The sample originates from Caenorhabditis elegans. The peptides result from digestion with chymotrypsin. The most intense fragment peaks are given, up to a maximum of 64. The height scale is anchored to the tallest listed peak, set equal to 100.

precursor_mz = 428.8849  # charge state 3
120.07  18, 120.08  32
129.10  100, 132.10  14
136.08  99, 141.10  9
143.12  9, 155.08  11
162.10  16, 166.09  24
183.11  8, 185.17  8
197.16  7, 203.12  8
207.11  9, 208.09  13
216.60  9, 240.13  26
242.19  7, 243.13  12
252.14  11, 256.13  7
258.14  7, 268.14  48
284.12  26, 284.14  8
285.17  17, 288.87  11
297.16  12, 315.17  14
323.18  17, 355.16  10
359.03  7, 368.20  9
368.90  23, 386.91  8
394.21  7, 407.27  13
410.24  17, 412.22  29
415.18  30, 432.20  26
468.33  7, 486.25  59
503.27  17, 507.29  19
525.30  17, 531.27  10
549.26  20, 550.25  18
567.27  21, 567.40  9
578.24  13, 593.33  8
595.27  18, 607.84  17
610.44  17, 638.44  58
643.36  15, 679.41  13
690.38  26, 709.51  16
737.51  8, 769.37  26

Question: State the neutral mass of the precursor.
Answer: 1283.633 Da [(m/z − 1.00728) × 3].

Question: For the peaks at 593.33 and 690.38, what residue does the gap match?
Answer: The gap amounts to 97.05; the matching residue is proline (P) at residue mass 97.05.

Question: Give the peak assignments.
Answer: 136.08 -> imm Y, 268.14 -> b2-NH3, 120.08 -> imm F, 415.18 -> b3-NH3, 412.22 -> internal-PGEK, 432.20 -> b3, 284.12 -> internal-PGE, 690.38 -> y6, 166.09 -> y1, 567.27 -> a4, 595.27 -> b4, 525.30 -> internal-PGEKL, 285.17 -> b2, 315.17 -> internal-GEK, 578.24 -> b4-NH3, 208.09 -> b3-NH3^2, 407.27 -> y3, 297.16 -> internal-GEK-H2O, 531.27 -> b4-CH4SO, 368.20 -> b3-CH4SO, 216.60 -> b3^2, 593.33 -> y5

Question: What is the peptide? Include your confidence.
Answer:
1) QRM(+15.99)YPGEKLF: confident

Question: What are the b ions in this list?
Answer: b2, b3 and b4.